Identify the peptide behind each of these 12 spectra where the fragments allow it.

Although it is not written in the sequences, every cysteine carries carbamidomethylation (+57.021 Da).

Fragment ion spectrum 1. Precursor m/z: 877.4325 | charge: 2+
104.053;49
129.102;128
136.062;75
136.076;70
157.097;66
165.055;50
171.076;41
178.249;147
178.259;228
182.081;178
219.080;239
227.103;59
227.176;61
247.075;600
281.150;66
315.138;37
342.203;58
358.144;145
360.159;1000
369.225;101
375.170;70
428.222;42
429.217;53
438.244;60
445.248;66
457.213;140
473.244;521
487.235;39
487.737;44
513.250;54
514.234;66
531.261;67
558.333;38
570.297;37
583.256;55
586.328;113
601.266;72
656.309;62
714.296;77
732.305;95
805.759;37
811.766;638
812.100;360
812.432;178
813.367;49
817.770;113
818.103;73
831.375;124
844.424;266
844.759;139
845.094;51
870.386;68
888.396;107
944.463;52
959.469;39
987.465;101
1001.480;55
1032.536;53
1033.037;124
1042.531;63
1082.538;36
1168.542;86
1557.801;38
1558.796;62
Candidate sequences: {"DMIILPEMVGSMVGVY": "99%"}
Modified residues: none; Calculated mass: 1752.8500 Da; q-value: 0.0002; Order taken from the database: D1-M2, P6-V9, G10-G14
Labelled peaks:
104.053  immonium M
136.076  immonium Y
182.081  y(1)+
219.080  a(2)+
247.075  b(2)+
281.150  y(2)+
358.144  int PEM
360.159  b(3)+
375.170  int MVGS
445.248  a(4)+
457.213  int PEMV
473.244  b(4)+
514.234  int PEMVG
558.333  a(5)+
586.328  b(5)+
601.266  int PEMVGS
1042.531  b(9)+
1168.542  y(11)+

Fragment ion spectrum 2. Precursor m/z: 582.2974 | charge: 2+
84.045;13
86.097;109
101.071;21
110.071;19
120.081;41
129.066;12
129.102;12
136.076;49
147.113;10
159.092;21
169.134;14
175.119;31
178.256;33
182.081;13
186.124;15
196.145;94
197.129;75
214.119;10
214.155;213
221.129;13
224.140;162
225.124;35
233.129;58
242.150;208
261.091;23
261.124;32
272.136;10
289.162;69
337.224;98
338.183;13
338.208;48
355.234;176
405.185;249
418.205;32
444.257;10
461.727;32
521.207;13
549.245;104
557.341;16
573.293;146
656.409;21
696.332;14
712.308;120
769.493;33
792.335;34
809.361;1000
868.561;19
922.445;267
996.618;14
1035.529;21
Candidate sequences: {"QLLPYMENR": "99%"}
Modified residues: none; Calculated mass: 1162.5805 Da; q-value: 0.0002; Order taken from the database: none
Labelled peaks:
84.045  immonium E-H2O
86.097  immonium L/I
101.071  a(1)+
136.076  immonium Y
175.119  y(1)+
214.155  a(2)+
224.140  b(2)-H2O+
225.124  b(2)-NH3+
233.129  int PY-CO
242.150  b(2)+
261.091  int ME
261.124  int PY
272.136  y(2)-NH3+
289.162  y(2)+
337.224  b(3)-H2O+
338.208  b(3)-NH3+
355.234  b(3)+
405.185  y(6)++
418.205  y(3)+
461.727  y(7)++
521.207  int PYME
549.245  y(4)+
573.293  parent-H2O++
712.308  y(5)+
792.335  y(6)-NH3+
809.361  y(6)+
922.445  y(7)+
1035.529  y(8)+

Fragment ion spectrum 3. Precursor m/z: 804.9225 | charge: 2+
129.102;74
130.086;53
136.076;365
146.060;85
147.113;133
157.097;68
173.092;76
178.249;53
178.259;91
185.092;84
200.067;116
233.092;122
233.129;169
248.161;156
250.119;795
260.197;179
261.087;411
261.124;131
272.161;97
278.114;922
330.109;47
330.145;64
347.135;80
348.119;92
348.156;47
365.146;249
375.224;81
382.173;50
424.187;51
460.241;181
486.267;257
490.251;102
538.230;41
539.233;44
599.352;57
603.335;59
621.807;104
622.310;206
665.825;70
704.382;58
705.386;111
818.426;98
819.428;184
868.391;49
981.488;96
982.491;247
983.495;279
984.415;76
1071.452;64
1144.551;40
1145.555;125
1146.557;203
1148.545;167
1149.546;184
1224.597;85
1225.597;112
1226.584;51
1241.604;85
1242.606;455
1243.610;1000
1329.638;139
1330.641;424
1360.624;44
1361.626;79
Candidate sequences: {"TAVLSNNFYLPNQK": "75%"}
Labelled peaks:
129.102  y(1)-H2O+
130.086  y(1)-NH3+
136.076  immonium Y
147.113  y(1)+
173.092  b(2)+
272.161  b(3)+
486.267  y(4)+
599.352  y(5)+
1224.597  y(10)+
1225.597  y(10)+ isotope

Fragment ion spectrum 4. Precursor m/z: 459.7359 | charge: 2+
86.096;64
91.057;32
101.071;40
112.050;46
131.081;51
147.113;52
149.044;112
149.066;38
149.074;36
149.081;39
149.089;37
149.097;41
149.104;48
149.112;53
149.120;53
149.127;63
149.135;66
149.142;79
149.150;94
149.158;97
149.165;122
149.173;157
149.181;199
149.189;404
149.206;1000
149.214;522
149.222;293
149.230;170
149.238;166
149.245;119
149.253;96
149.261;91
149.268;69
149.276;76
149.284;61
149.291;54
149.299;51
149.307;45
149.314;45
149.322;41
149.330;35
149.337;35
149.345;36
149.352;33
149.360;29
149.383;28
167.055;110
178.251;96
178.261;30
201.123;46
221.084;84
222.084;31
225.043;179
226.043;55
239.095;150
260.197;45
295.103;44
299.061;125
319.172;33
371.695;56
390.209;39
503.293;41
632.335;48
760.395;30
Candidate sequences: {"SAQELAGSR": "80%"}
Labelled peaks:
86.096  immonium L/I
101.071  immonium Q
131.081  a(2)+
319.172  y(3)+
371.695  y(7)-H2O++
390.209  y(4)+
503.293  y(5)+
632.335  y(6)+
760.395  y(7)+

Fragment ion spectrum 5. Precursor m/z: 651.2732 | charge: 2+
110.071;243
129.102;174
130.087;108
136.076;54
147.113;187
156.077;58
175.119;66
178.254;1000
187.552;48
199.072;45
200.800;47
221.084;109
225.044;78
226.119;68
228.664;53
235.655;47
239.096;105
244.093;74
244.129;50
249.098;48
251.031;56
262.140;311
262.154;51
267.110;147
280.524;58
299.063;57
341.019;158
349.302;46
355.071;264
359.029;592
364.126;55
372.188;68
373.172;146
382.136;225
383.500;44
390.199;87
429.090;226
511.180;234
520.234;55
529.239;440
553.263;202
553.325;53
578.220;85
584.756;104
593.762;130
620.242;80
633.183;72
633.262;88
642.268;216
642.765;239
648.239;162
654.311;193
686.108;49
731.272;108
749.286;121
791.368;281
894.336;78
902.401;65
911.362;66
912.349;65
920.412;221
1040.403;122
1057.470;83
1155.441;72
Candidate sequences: {"DEHEHTYQDK": "99%"}
Modified residues: none; Calculated mass: 1300.5320 Da; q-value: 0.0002; Order taken from the database: none
Labelled peaks:
110.071  immonium H
129.102  y(1)-H2O+
130.087  y(1)-NH3+
136.076  immonium Y
147.113  y(1)+
244.093  int QD
244.129  y(2)-H2O+
249.098  int EH-H2O
262.140  y(2)+
267.110  int EH
364.126  b(3)-H2O+
372.188  y(3)-H2O+
373.172  y(3)-NH3+
382.136  b(3)+
390.199  y(3)+
511.180  b(4)+
520.234  y(8)-H2O++
529.239  y(8)++
553.263  y(4)+
578.220  b(9)++
584.756  y(9)-H2O++
593.762  y(9)++
620.242  a(5)+
642.268  parent-H2O++
642.765  parent-NH3++
648.239  b(5)+
654.311  y(5)+
731.272  b(6)-H2O+
749.286  b(6)+
791.368  y(6)+
894.336  b(7)-H2O+
902.401  y(7)-H2O+
912.349  b(7)+
920.412  y(7)+
1040.403  b(8)+
1057.470  y(8)+
1155.441  b(9)+

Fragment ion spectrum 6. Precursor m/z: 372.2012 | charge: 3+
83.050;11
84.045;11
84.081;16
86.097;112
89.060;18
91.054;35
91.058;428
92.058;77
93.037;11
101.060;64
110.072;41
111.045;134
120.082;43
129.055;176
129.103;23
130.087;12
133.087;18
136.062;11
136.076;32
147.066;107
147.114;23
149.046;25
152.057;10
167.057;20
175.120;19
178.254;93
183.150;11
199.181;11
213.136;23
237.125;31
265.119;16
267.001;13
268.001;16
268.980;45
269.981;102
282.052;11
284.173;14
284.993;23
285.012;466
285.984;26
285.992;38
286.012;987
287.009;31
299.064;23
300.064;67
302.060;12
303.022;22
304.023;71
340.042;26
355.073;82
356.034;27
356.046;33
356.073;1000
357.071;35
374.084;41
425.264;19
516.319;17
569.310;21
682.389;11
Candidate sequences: {"TYAPIGEVHK": "55%"}
Labelled peaks:
84.045  immonium E-H2O
84.081  immonium K-NH3
86.097  immonium L/I
110.072  immonium H
129.103  y(1)-H2O+
130.087  y(1)-NH3+
136.076  immonium Y
147.114  y(1)+
237.125  a(2)+
265.119  b(2)+
284.173  y(2)+
569.310  y(5)+
682.389  y(6)+

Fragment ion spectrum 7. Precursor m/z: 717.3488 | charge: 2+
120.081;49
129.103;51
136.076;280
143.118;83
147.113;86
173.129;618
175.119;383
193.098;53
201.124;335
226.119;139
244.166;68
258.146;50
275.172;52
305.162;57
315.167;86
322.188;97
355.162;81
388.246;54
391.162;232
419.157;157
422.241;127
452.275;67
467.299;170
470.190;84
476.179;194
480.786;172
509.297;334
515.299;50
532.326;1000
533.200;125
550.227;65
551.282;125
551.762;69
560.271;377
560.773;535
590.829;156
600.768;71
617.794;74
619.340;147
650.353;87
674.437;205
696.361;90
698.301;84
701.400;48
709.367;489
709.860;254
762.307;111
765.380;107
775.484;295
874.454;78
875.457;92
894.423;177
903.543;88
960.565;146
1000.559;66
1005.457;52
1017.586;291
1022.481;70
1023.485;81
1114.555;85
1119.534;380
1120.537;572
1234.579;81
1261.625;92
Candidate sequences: {"SLNPQEDVEFQK": "99%"}
Modified residues: none; Calculated mass: 1432.6834 Da; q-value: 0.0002; Order taken from the database: S1-L2
Labelled peaks:
120.081  immonium F
129.103  y(1)-H2O+
147.113  y(1)+
173.129  a(2)+
201.124  b(2)+
258.146  y(2)-NH3+
275.172  y(2)+
315.167  b(3)+
355.162  int PQE
422.241  y(3)+
470.190  int PQED
551.282  y(4)+
551.762  y(9)-NH3++
560.271  y(9)++
650.353  y(5)+
698.301  int PQEDVE
765.380  y(6)+
894.423  y(7)+
1005.457  y(8)-NH3+
1022.481  y(8)+
1023.485  y(8)+ isotope
1119.534  y(9)+

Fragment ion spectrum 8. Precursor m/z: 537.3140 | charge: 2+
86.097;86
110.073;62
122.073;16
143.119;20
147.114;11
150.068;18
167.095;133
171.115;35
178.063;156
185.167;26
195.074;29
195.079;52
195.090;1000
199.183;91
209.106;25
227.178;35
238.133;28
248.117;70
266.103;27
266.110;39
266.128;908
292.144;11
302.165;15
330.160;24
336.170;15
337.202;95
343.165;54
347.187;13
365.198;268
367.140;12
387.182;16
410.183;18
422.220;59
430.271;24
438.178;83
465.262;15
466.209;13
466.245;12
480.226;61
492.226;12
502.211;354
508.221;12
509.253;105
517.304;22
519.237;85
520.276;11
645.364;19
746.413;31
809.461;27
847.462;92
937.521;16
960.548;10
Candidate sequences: {"LLTTQSPSVK": "95%"}
Modified residues: none; Calculated mass: 1072.6128 Da; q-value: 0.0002; Order taken from the database: P7-V9
Labelled peaks:
86.097  immonium L/I
147.114  y(1)+
199.183  a(2)+
227.178  b(2)+
365.198  y(7)-NH3++
430.271  y(4)+
517.304  y(5)+
645.364  y(6)+
746.413  y(7)+
847.462  y(8)+
960.548  y(9)+

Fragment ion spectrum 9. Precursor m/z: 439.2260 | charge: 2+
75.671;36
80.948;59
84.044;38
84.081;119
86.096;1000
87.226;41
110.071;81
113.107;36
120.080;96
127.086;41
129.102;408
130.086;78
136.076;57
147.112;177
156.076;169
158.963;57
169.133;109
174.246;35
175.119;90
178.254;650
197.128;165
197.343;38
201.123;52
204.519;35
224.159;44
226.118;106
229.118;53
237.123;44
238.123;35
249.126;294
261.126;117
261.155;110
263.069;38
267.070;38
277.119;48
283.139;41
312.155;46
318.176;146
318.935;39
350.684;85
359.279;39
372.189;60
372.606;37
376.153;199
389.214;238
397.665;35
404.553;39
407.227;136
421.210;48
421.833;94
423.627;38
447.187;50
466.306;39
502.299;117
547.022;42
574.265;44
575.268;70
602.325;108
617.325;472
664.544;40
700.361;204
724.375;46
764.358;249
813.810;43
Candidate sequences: {"LM(+15.99)DLAGNK": "99%"}
Modified residues: oxidation on M2; Calculated mass: 876.4375 Da; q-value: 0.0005; Order taken from the database: none
Labelled peaks:
84.081  immonium K-NH3
86.096  immonium L/I
129.102  y(1)-H2O+
130.086  y(1)-NH3+
147.112  y(1)+
197.128  b(2)-CH4SO+
261.126  b(2)+
261.155  y(2)+
312.155  b(3)-CH4SO+
318.176  y(3)+
372.189  y(4)-NH3+
376.153  b(3)+
389.214  y(4)+
407.227  parent-CH4SO++
447.187  int M(+15.99)DLA
502.299  y(5)+
617.325  y(6)+
700.361  y(7)-CH4SO+
764.358  y(7)+

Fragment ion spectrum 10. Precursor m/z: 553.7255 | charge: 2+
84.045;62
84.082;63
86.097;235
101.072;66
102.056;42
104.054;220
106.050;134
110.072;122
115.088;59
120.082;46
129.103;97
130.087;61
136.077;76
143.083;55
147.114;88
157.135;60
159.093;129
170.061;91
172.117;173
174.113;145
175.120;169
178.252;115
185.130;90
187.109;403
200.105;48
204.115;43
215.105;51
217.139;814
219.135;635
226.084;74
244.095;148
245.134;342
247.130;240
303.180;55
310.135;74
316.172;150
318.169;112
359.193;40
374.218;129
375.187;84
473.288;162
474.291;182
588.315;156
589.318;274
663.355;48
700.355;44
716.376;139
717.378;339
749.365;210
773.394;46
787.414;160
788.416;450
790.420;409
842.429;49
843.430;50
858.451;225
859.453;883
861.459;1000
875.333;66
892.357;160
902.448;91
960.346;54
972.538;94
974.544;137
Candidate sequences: unknown

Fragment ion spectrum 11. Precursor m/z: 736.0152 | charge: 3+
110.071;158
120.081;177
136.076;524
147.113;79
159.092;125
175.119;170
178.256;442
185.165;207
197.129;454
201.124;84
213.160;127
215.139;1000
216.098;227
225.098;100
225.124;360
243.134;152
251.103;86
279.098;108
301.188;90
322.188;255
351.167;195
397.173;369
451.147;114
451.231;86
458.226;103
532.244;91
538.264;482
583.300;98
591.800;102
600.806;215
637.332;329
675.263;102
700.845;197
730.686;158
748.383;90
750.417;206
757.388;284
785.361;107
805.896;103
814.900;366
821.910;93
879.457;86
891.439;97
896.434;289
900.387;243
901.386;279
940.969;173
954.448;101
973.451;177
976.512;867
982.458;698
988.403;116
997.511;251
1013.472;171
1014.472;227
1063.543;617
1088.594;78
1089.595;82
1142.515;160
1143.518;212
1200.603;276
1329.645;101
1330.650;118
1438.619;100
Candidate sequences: {"ELGDYDLAEHSPELVSEFR": "99%"}
Modified residues: none; Calculated mass: 2205.0226 Da; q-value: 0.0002; Order taken from the database: E1-L2, G3-D4
Labelled peaks:
110.071  immonium H
120.081  immonium F
136.076  immonium Y
175.119  y(1)+
185.165  int LV-CO
213.160  int LV
215.139  a(2)+
225.098  int HS
225.124  b(2)-H2O+
243.134  b(2)+
251.103  int DY-CO
279.098  int DY
322.188  y(2)+
397.173  b(4)-H2O+
451.147  int GDYD
451.231  y(3)+
538.264  y(4)+
591.800  y(10)-H2O++
600.806  y(10)++
637.332  y(5)+
675.263  b(6)-H2O+
700.845  y(12)++
748.383  y(13)-H2O++
750.417  y(6)+
757.388  y(13)++
785.361  b(14)++
805.896  y(14)-H2O++
814.900  y(14)++
879.457  y(7)+
896.434  y(15)++
973.451  y(17)-H2O++
976.512  y(8)+
982.458  y(17)++
1063.543  y(9)+
1200.603  y(10)+
1329.645  y(11)+
1330.650  y(11)+ isotope
1438.619  b(13)-H2O+

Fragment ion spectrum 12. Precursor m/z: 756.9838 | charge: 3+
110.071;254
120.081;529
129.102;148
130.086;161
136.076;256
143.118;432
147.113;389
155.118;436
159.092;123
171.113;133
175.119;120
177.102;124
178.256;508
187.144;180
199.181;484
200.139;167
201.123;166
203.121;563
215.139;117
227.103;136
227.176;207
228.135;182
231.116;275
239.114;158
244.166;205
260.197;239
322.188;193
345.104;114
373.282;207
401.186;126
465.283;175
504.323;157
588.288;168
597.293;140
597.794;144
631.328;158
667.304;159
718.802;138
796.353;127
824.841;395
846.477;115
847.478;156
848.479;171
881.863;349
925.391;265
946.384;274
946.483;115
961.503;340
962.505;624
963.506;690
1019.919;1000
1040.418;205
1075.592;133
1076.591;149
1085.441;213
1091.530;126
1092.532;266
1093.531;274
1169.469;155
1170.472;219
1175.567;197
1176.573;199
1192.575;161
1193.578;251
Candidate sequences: {"VMFENPDFQVDEESEEFR + a sodium ion in place of a proton (+21.982 Da) (site open)": "90%"}
Labelled peaks:
120.081  immonium F
175.119  y(1)+
203.121  a(2)+
231.116  b(2)+
322.188  y(2)+
667.304  y(5)+
796.353  y(6)+
824.841  y(13)++
881.863  y(14)++
925.391  y(7)+
946.384  y(15)++
1019.919  y(16)++
1040.418  y(8)+
1085.441  y(17)++

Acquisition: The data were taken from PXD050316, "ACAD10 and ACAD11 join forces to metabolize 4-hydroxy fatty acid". Organism of origin: Homo sapiens. Sample details: material: cell lysate affinity pull-down; extract: anti-HA pull-down. Proteins were digested with trypsin. Acquisition details: instrument Orbitrap Fusion Lumos, fragmentation HCD.